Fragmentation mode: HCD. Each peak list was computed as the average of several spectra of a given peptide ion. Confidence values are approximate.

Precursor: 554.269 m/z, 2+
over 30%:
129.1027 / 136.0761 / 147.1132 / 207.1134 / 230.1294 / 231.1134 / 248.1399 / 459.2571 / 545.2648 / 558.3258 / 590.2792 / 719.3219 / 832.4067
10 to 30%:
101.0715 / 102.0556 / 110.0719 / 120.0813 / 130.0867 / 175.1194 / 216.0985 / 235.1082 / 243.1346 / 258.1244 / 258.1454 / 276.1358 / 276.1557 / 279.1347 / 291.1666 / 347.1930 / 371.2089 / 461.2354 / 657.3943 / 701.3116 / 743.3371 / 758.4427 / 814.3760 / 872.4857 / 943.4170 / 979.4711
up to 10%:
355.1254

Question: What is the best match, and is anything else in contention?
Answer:
1. QFIEENAEK [very strong, 99%]

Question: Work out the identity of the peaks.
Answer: a1 (101.0715); immonium E (102.0556); immonium F (120.0813); y1-H2O (129.1027); y1-NH3 (130.0867); y1 (147.1132); internal-IE (243.1346); a2 (248.1399); b2-H2O (258.1244); y2-H2O (258.1454); b2 (276.1358); y2 (276.1557); y3 (347.1930); b3-H2O (371.2089); y4 (461.2354); precursor-H2O²⁺ (545.2648); y5 (590.2792); y6-H2O (701.3116); y6 (719.3219); b6-H2O (743.3371); b7-H2O (814.3760); b8-H2O (943.4170); y8 (979.4711)